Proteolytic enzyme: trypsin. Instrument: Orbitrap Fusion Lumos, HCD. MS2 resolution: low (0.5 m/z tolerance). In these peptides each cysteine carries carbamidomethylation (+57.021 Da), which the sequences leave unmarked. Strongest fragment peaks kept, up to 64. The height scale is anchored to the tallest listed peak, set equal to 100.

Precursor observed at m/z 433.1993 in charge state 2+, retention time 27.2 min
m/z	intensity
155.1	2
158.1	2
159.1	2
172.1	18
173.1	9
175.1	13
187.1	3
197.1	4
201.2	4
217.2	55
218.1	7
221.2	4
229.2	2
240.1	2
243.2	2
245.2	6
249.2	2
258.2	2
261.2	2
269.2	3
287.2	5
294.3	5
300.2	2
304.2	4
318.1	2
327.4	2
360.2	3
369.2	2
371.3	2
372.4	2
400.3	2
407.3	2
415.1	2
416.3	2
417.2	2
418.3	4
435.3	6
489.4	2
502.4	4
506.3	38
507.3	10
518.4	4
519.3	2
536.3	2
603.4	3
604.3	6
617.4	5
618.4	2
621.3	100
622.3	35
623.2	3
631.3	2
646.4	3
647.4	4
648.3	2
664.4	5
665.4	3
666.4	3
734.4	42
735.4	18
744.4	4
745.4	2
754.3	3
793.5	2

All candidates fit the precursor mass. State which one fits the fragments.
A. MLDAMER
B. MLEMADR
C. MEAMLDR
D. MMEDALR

Choice A, MLDAMER. b and y ions with a match: 8 for A, 4 for B, 3 for C and 4 for D.

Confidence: almost certain
Annotated peaks:
621.3  y_5+
217.2  a_2+
734.4  y_6+
506.3  y_4+
622.3  y_5+ iso1
735.4  y_6+ iso1
175.1  y_1+
507.3  y_4+ iso1
435.3  y_3+
245.2  b_2+
604.3  y_5-NH3+
287.2  y_2-NH3+
418.3  y_3-NH3+
304.2  y_2+
360.2  b_3+
603.4  y_5-H2O+